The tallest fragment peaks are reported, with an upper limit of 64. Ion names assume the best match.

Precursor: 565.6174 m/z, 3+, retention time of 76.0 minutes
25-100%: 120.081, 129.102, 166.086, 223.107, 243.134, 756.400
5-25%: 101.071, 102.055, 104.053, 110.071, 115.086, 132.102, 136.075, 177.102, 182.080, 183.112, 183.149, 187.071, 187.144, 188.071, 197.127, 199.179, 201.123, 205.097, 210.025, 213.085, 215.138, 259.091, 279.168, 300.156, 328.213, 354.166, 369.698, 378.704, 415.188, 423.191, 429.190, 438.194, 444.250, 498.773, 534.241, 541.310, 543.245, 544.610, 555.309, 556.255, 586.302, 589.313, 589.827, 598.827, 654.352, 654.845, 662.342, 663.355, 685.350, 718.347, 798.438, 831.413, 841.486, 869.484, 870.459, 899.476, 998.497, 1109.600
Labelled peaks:
102.055	immonium E
104.053	immonium M
120.081	immonium F
166.086	y1
205.097	y2-H2O
223.107	y2
498.773	b9^2+
555.309	b10^2+
589.827	b11-H2O^2+
598.827	b11^2+
654.352	b12-H2O^2+
654.845	b12-NH3^2+
663.355	b12^2+
798.438	b7
899.476	b8
Possible identities: {"GDKRIIDTPISEM(+15.99)GF": "99%"}
Precursor error: -2.4 ppm; Bond coverage: 8 of 14; Protein match: Pyruvate dehydrogenase E1 component subunit beta, mitochondrial (PDHB, P11177); Location: 78-92; Organism: Homo sapiens; Measured neutral mass: 1693.830 Da

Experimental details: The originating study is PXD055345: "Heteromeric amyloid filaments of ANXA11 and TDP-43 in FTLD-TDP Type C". The sample under study is from Homo sapiens. Sample details: material: prefrontal cortex, sarkosyl-insoluble filament extract; clinical group: FTLD-TDP type C; extract: sarkosyl-insoluble, chymotrypsin digest; fraction: 2. The protease here was chymotrypsin. How were the spectra acquired? On Q Exactive Plus, using HCD.